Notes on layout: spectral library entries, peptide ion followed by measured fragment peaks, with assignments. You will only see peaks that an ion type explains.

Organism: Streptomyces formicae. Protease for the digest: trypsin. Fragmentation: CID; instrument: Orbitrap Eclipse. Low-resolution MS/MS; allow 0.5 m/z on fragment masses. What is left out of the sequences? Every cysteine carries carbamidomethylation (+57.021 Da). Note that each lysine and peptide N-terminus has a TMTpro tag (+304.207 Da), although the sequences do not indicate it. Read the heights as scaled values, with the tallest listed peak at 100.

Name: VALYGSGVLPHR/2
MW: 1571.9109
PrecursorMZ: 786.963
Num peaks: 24
376.3 19 a(1)
404.3 44 b(1)
409.2 21 y(3)
475.3 27 b(2)
522.4 6 y(4)
560.4 9 a(3)
588.4 42 b(3)
751.5 30 b(4)
765.3 10 y(7)
777.9 22 precursor-H2O^2
822.5 31 y(8)
823.4 7 y(8) iso1
952.6 6 b(7)
985.6 61 y(9)
986.5 4 y(9) iso1
1051.6 24 b(8)
1098.5 25 y(10)
1099.6 8 y(10) iso1
1164.6 74 b(9)
1165.5 6 b(9) iso1
1169.7 100 y(11)
1170.7 20 y(11) iso1
1398.7 29 b(11)
1399.8 7 b(11) iso1
Certainty: firm

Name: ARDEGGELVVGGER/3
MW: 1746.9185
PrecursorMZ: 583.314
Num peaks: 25
175.1 10 y(1)
324.3 28 b(3)^2
388.7 31 b(4)^2
417.2 7 b(5)^2
418.2 20 y(4)
419.2 4 y(4) iso1
510.3 48 b(7)^2
517.3 42 y(5)
518.3 4 y(5) iso1
566.9 28 b(8)^2
577.3 37 precursor-H2O^3
616.5 100 y(6) or b(9)^2
665.8 33 b(10)^2
694.4 8 b(11)^2
722.8 10 b(12)^2
729.5 27 y(7)
730.4 5 y(7) iso1
787.4 74 b(13)^2
915.5 7 y(9)
972.4 24 y(10)
973.5 4 y(10) iso1
1002.5 13 b(7)-NH3
1101.6 11 y(11)
1102.6 5 y(11) iso1
1216.6 6 y(12)
Certainty: firm

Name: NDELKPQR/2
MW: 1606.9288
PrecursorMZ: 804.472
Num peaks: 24
400.2 46 y(3)
419.3 10 b(1)
473.3 9 y(5)^2
534.3 76 b(2)
535.1 9 b(2) iso1
537.8 82 y(6)^2
595.4 8 y(7)^2
604.8 19 b(5)^2
635.3 8 a(3)
663.3 43 b(3)
664.4 6 b(3) iso1
776.4 71 b(4)
777.4 17 b(4) iso1
795.5 43 precursor-H2O^2
832.5 36 y(4)
945.6 32 y(5)
1056.6 9 y(6)-H2O
1074.7 98 y(6)
1172.6 7 y(7)-NH3
1189.7 24 y(7)
1208.8 100 b(5)
1209.8 7 b(5) iso1
1433.8 30 b(7)
1434.7 11 b(7) iso1
Certainty: firm

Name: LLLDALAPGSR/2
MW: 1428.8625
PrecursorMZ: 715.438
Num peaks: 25
390.3 6 a(1)
399.2 9 y(4)-NH3
416.2 15 y(4)
417.2 2 y(4) iso1
418.3 28 b(1)
470.2 2 y(5)-NH3
487.3 8 y(5)
531.4 20 b(2)
600.4 5 y(6)
644.5 10 b(3)
671.4 100 y(7)
672.4 9 y(7) iso1
706.4 14 precursor-H2O^2
759.4 82 b(4)
760.3 7 b(4) iso1
786.4 14 y(8)
787.5 1 y(8) iso1
830.6 11 b(5)
899.5 18 y(9)
900.5 2 y(9) iso1
943.7 19 b(6)
1012.5 35 y(10)
1014.7 46 b(7)
1015.7 6 b(7) iso1
1255.7 3 b(10)
Certainty: firm

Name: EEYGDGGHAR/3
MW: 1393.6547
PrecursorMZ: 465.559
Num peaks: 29
136.1 15 imm Y
175.1 8 y(1)
246.2 21 y(2)
249.0 46 y(5)^2
306.6 29 y(6)^2
335.1 37 y(7)^2
383.2 15 y(3)
384.2 4 y(3) iso1
416.7 27 y(8)^2
434.3 20 b(1)
440.2 14 y(4)
450.2 12 b(5)^2
459.6 61 precursor-H2O^3
497.2 36 y(5)
545.3 5 b(2)-H2O
563.3 100 b(2)
564.4 13 b(2) iso1
575.3 17 b(8)^2
610.9 10 b(9)^2
612.3 29 y(6)
613.2 7 y(6) iso1
669.3 39 y(7)
708.4 7 b(3)-H2O
726.4 21 b(3)
727.4 5 b(3) iso1
783.4 10 b(4)
898.5 15 b(5)
899.5 6 b(5) iso1
1012.5 4 b(7)
Certainty: firm